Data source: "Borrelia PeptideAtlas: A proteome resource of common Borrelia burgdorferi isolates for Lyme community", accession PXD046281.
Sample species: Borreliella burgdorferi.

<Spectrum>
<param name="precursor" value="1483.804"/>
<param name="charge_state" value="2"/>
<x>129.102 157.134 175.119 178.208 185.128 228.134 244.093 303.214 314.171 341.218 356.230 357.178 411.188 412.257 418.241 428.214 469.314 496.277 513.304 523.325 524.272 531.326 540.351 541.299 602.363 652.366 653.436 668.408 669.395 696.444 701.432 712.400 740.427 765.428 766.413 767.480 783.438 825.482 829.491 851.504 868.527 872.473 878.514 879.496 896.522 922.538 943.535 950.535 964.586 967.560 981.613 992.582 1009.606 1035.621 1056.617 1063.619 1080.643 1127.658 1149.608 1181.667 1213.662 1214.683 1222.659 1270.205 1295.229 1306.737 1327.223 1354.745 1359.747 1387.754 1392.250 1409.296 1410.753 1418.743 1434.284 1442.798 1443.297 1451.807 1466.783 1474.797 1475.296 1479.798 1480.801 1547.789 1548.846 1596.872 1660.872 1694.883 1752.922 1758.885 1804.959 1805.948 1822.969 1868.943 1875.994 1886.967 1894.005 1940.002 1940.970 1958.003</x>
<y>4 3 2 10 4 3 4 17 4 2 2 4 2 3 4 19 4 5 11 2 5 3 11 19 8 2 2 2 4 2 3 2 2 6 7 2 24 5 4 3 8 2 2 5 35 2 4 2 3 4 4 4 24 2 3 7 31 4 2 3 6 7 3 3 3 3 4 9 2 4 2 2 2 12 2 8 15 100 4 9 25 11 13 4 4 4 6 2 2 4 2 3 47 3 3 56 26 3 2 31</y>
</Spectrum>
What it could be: {"AIENIKNIIAPELEGM[+15.9949]SALNQVAIDRK": "very high, 99%"}
Theoretical neutral mass: 2965.5907 Da
Ions assigned: 129.102 -> y1-18; 157.134 -> a2; 185.128 -> b2; 228.134 -> int(NI); 244.093 -> int(EN); 303.214 -> y2; 314.171 -> b3; 341.218 -> int(NII); 356.230 -> int(NIK); 357.178 -> int(IEN); 411.188 -> b4-17; 412.257 -> int(NIIA); 418.241 -> y3; 428.214 -> b4; 469.314 -> int(IKNI); 513.304 -> a5; 524.272 -> b5-17; 531.326 -> y4; 541.299 -> b5; 602.363 -> y5; 652.366 -> b6-17; 669.395 -> b6; 701.432 -> y6; 765.428 -> b7-18; 766.413 -> b7-17; 783.438 -> b7; 829.491 -> y7; 868.527 -> a8; 878.514 -> b8-18; 879.496 -> b8-17; 896.522 -> b8; 943.535 -> y8; 981.613 -> a9; 992.582 -> b9-17; 1009.606 -> b9; 1056.617 -> y9; 1063.619 -> b10-17; 1080.643 -> b10; 1127.658 -> y10; 1149.608 -> y21^2; 1181.667 -> y22-64^2; 1213.662 -> y22^2; 1214.683 -> y11; 1270.205 -> y23^2; 1295.229 -> y24-64^2; 1306.737 -> b12; 1327.223 -> y24^2; 1354.745 -> y13-64; 1410.753 -> b26^2; 1418.743 -> y13; 1451.807 -> precursor-64^2; 1474.797 -> precursor-18^2; 1475.296 -> precursor-17^2; 1547.789 -> y14; 1596.872 -> y15-64; 1660.872 -> y15; 1752.922 -> b16; 1822.969 -> y17-64; 1868.943 -> y17-18; 1886.967 -> y17; 1894.005 -> y18-64; 1940.002 -> y18-18; 1940.970 -> y18-17; 1958.003 -> y18